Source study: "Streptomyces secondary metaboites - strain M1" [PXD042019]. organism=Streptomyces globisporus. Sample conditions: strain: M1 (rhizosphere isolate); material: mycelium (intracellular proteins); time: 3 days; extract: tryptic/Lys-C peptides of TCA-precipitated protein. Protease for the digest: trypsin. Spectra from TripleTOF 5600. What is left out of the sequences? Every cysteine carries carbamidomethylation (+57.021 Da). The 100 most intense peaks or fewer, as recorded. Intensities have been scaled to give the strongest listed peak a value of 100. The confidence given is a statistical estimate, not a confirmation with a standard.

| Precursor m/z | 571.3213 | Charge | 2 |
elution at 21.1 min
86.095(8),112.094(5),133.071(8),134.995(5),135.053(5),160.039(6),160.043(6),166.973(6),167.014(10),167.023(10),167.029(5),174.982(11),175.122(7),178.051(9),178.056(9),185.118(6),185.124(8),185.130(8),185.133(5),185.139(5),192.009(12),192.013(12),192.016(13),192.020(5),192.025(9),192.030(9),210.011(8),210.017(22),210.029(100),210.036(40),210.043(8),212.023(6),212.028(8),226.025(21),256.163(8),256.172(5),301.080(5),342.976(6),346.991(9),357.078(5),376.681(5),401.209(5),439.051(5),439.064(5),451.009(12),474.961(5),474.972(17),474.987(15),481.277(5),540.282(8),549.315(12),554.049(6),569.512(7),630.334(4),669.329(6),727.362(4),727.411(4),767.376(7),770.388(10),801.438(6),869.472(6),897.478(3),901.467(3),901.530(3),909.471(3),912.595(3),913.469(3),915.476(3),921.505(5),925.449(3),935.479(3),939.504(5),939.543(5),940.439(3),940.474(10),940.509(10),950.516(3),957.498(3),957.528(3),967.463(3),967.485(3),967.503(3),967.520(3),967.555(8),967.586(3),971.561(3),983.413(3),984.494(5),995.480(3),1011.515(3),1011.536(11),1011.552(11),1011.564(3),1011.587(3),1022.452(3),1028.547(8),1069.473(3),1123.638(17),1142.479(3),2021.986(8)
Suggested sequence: IAAVTERPER, 0.90
Formula: C48H84N16O16
Monoisotopic mass: 1140.6251 Da
Error: +2.6 ppm
Bond coverage: 5 of 9
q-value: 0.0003
Assigned peaks: 175.122 = y(1), 401.209 = y(3), 957.498 = y(8), 1028.547 = y(9), 185.130 = b(2), 256.163 = b(3), 967.520 = b(9), 540.282 = y(4)-NH3, 669.329 = y(5)-NH3, 770.388 = y(6)-NH3, 939.504 = y(8)-H2O, 940.474 = y(8)-NH3, 1011.515 = y(9)-NH3, 86.095 = imm. L/I